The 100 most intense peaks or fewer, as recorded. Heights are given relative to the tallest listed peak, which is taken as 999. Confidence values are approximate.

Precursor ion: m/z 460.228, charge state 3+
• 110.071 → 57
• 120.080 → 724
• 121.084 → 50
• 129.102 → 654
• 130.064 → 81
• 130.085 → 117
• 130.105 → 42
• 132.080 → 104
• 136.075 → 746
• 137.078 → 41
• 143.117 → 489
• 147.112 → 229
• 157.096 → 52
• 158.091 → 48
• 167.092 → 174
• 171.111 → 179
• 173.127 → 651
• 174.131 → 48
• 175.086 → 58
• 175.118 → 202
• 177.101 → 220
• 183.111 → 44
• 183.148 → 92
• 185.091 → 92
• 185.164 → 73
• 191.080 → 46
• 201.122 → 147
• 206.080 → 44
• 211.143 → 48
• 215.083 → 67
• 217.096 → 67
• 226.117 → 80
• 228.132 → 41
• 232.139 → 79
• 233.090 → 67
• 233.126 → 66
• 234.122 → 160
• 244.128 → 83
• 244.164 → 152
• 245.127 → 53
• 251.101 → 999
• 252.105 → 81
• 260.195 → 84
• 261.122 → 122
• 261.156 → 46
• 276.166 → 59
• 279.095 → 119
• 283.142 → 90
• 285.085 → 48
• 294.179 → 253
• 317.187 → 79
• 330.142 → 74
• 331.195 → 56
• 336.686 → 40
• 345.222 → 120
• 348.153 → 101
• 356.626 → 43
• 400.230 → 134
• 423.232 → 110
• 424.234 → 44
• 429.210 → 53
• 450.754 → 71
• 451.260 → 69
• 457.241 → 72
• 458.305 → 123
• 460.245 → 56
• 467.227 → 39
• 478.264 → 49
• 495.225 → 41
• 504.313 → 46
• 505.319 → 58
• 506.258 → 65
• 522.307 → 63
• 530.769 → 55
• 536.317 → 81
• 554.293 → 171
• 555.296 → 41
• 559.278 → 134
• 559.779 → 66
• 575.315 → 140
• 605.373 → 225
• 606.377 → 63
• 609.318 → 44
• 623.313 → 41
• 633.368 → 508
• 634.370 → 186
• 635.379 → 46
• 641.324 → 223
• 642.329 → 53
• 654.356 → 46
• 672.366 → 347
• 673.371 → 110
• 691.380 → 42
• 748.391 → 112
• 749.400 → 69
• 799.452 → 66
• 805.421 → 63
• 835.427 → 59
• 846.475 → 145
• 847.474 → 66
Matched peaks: 110.071 is immonium H, 120.080 is immonium F, 121.084 is immonium F isotope, 158.091 is y1-NH3+, 175.118 is y1+, 232.139 is y2+, 234.122 is a2+, 345.222 is y3+, 400.230 is y6++, 450.754 is y7++, 458.305 is y4+, 530.769 is y8++, 559.278 is y9++, 559.779 is y9++ isotope, 605.373 is y5+, 606.377 is y5+ isotope, 799.452 is y6+
ID: NFGC[Carbamidomethyl]TH[Carbamidomethyl]FIIGR 0.75

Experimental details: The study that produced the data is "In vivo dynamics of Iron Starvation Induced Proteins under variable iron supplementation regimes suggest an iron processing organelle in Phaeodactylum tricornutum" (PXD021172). The sample was sourced from Phaeodactylum tricornutum. Experimental condition: material: cells. Digestion of the proteins employed trypsin. The mass spectrometer was Q Exactive Plus.